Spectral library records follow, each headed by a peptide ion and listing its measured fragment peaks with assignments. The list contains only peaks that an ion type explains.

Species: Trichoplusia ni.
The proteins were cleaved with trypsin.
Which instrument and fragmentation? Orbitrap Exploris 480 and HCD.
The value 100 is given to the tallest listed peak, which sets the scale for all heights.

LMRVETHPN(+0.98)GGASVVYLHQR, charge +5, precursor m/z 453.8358
136.077; 67% = imm. Y
159.114; 35% = internal SV-CO
175.120; 14% = y1
187.109; 14% = internal SV
213.088; 6% = internal PN(+0.98)
220.623; 21% = y3++
235.145; 24% = internal VY-CO
263.141; 13% = internal VY
277.166; 19% = y4++
303.179; 21% = y2
327.132; 12% = internal PN(+0.98)GG
358.697; 43% = y5++
398.170; 11% = internal PN(+0.98)GGA
408.232; 58% = y6++
434.231; 12% = b7++
440.238; 64% = y3
457.765; 10% = y7++
466.910; 8% = y13+++
485.202; 8% = internal PN(+0.98)GGAS
501.282; 10% = y8++
517.271; 6% = b15+++
540.272; 16% = b9++
553.324; 67% = y4
568.785; 13% = b10++
597.293; 66% = b11++
629.349; 12% = b5
632.812; 33% = b12++
667.319; 29% = b13-H2O++
676.329; 22% = b13++
699.363; 5% = y5-NH3
699.861; 6% = y13++
716.388; 100% = y5
716.857; 6% = b14-H2O++
730.398; 14% = b6
815.457; 31% = y6
839.461; 13% = a7
867.455; 66% = b7
Reliability: 95%

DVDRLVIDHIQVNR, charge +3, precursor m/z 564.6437
158.093; 7% = y1-NH3
175.120; 79% = y1
187.109; 22% = a2
215.104; 6% = b2
225.100; 6% = internal DH-CO
242.151; 4% = internal IQ
253.095; 5% = internal DH
272.137; 6% = y2-NH3
289.164; 7% = y2
383.721; 26% = y6++
388.233; 15% = y3
441.235; 6% = y7++
454.939; 9% = y11+++
469.210; 4% = b4-NH3
486.232; 5% = b4
498.282; 9% = y4-H2O
499.267; 8% = y4-NH3
516.292; 93% = y4
523.280; 5% = b9-H2O++
526.307; 10% = y13+++
532.284; 34% = b9++
558.645; 7% = prec-H2O+++
579.820; 3% = b10-H2O++
588.825; 6% = b10++
599.317; 12% = b5
629.377; 65% = y5
652.856; 9% = b11++
670.393; 5% = a6
698.388; 20% = b6
730.908; 3% = y12-NH3++
739.421; 5% = y12++
766.437; 16% = y6
811.471; 19% = b7
881.464; 11% = y7
909.476; 4% = b8-NH3
926.500; 100% = b8
1045.548; 7% = b9-H2O
1063.559; 15% = b9
Reliability: 99%

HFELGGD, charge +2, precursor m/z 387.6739
120.082; 6% = imm. F
134.046; 100% = y1
173.057; 13% = y2-H2O
191.068; 37% = y2
228.136; 4% = internal LGG
257.141; 23% = a2
285.136; 46% = b2
396.168; 21% = b3-H2O
414.179; 36% = b3
499.270; 8% = a4
527.265; 12% = b4
566.277; 7% = b5-H2O
584.289; 7% = b5
Reliability: 95%

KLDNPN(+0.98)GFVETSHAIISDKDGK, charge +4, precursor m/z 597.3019
120.082; 100% = imm. F
129.103; 37% = y1-H2O
147.114; 7% = y1
201.124; 9% = internal IS
204.135; 33% = y2
213.088; 12% = internal PN(+0.98)
225.099; 8% = internal SH
229.119; 9% = internal LD
270.111; 12% = internal PN(+0.98)G
319.164; 18% = y3
326.149; 5% = internal TSH
357.215; 13% = b3
397.185; 7% = internal TSHA
447.258; 19% = y4
454.232; 33% = b4-NH3
455.191; 4% = internal ETSH
471.259; 31% = b4
542.297; 19% = y10++
562.287; 7% = y5
585.812; 13% = y11++
627.331; 5% = y12-H2O++
636.337; 26% = y12++
639.320; 20% = y18+++
649.319; 35% = y6
665.332; 5% = b6-H2O
683.344; 13% = b6
691.854; 33% = y13-H2O++
700.859; 58% = y13++
723.332; 8% = b7-NH3
740.362; 36% = b7
744.396; 6% = y7-H2O
750.394; 40% = y14++
756.362; 9% = b14++
762.405; 34% = y7
823.927; 11% = y15++
852.442; 13% = y16++
859.437; 5% = a8
869.423; 10% = b8-H2O
870.409; 11% = b8-NH3
875.488; 27% = y8
887.431; 37% = b8
909.956; 11% = y17++
946.525; 33% = y9
986.501; 7% = b9
1083.585; 7% = y10
1170.612; 5% = y11
1271.668; 5% = y12
Reliability: 98%

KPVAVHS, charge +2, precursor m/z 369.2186
169.135; 24% = internal PV-CO
197.130; 17% = internal PV
225.099; 32% = y2-H2O
226.156; 7% = b2
237.136; 9% = internal VH
243.110; 100% = y2
268.167; 56% = internal PVA
296.170; 10% = y6-H2O++
305.173; 49% = y6++
307.215; 8% = b3-H2O
316.700; 12% = b6++
325.225; 6% = b3
342.181; 13% = y3
360.217; 10% = prec-H2O++
360.709; 21% = prec-NH3++
367.235; 27% = internal PVAV
395.205; 8% = y4-H2O
407.242; 7% = internal VAVH
413.216; 27% = y4
467.336; 8% = a5
478.306; 13% = b5-NH3
495.333; 43% = b5
504.295; 32% = internal PVAVH
512.288; 33% = y5
591.329; 16% = y6-H2O
609.340; 85% = y6
Reliability: 99%